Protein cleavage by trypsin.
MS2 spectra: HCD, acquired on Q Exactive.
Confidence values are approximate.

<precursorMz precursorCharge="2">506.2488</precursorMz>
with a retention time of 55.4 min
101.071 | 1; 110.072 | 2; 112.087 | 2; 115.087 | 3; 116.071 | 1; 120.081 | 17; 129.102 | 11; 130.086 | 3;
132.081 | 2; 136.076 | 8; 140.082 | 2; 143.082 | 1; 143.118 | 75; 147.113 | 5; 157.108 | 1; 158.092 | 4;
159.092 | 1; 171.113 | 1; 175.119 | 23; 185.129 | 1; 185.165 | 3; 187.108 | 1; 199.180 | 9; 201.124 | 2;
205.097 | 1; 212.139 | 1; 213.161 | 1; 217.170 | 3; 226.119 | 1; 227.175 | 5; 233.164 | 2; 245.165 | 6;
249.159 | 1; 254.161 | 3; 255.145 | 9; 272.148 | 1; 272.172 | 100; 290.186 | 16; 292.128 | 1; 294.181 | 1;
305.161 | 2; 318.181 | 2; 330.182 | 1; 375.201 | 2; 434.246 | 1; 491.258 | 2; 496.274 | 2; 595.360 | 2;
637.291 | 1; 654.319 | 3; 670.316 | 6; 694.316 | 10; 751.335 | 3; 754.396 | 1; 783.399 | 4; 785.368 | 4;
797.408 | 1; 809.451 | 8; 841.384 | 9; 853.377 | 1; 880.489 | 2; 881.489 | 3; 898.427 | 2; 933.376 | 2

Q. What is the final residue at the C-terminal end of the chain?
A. R, arginine.

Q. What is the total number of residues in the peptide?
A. It contains 8 residues.

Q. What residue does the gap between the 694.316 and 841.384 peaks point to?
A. The two peaks differ by 147.068; this matches phenylalanine (F), residue mass 147.068.

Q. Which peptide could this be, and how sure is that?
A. (+57.02)-IFGSYDPR (strong, 90%)

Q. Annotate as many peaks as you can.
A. 272.172 (y2); 143.118 (a1); 175.119 (y1); 120.081 (Imm-F); 290.186 (a2); 694.316 (y6); 255.145 (y2-NH3); 841.384 (y7); 136.076 (Imm-Y); 158.092 (y1-NH3); 254.161 (y2-H2O); 112.087 (Imm-R-NH3); 375.201 (b3); 318.181 (b2); 205.097 (int. FG); 637.291 (y5); 171.113 (b1); 292.128 (int. FGS); 157.108 (y1-H2O)

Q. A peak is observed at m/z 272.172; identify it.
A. The signal at m/z 272.172 corresponds to y2, namely the last 2 residues (PR), charge 1+.